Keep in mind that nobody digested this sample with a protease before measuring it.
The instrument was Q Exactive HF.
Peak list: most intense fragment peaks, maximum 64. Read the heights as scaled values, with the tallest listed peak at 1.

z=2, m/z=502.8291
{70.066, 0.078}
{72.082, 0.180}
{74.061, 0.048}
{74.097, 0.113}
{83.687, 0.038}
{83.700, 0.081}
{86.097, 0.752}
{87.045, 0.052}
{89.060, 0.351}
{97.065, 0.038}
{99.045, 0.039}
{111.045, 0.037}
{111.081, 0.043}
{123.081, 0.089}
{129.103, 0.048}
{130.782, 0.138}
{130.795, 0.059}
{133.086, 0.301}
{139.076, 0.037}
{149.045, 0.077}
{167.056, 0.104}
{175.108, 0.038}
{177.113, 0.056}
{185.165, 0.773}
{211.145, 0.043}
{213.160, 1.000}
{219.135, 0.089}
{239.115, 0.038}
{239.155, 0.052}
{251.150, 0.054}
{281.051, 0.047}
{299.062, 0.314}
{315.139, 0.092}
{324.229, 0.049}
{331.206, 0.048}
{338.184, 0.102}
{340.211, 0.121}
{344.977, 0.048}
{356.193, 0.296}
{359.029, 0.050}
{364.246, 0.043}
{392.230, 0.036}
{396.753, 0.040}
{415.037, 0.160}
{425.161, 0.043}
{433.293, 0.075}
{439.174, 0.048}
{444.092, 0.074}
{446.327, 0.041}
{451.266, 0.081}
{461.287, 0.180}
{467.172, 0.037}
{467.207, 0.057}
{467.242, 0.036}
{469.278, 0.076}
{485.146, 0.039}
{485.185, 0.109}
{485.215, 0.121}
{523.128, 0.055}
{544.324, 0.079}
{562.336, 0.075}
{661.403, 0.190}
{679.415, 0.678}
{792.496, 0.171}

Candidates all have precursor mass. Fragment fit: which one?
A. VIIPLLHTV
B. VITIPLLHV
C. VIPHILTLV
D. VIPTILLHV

Option A.

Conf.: high
Identified fragments:
* 219.135 = y_2
* 356.193 = y_3
* 469.278 = y_4
* 679.415 = y_6
* 340.211 = y_6^2
* 792.496 = y_7
* 396.753 = y_7^2
* 213.160 = b_2
* 338.184 = y_3-H2O
* 451.266 = y_4-H2O
* 661.403 = y_6-H2O
* 331.206 = y_6-H2O^2
* 185.165 = a_2
* 211.145 = internal IP
* 239.115 = internal HT
* 251.150 = internal LH
* 324.229 = internal IIP
* 461.287 = internal PLLH
* 562.336 = internal PLLHT
* 70.066 = imm P
* 72.082 = imm V
* 74.061 = imm T
* 86.097 = imm L/I